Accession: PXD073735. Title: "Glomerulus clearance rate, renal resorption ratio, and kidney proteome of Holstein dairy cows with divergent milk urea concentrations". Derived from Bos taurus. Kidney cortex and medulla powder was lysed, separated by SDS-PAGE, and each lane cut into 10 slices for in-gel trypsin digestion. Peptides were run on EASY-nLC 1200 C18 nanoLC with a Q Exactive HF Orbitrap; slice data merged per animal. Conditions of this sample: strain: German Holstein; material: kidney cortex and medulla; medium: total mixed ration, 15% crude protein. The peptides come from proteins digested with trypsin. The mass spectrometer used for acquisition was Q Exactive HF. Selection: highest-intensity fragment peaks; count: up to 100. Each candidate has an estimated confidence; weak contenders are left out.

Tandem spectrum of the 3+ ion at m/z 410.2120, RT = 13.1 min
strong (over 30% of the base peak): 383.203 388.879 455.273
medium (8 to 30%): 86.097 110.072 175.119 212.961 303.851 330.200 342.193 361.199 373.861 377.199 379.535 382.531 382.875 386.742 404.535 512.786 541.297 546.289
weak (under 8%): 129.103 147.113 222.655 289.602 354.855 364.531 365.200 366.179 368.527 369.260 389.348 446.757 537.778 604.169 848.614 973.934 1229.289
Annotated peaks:
388.879,precursor-CH4SO+++
455.273,y7++
541.297,y9++
386.742,y6++
330.200,y5++
86.097,immonium L/I
175.119,y1+
303.851,y7+++
512.786,y8++
342.193,y8+++
361.199,y9+++
110.072,immonium H
404.535,precursor-NH3+++
366.179,internal DHL
446.757,y7-NH3++
222.655,y3++
Top candidate: M[Oxidation]GDHLTNLRR [0.99]
Chemical formula: C49H85N19O16S
Calculated monoisotopic mass: 1227.6142 Da
Precursor error: -0.1 ppm
Cleavages seen: 7 of 9
Residues the ladder does not order: T6-N7, L8-R9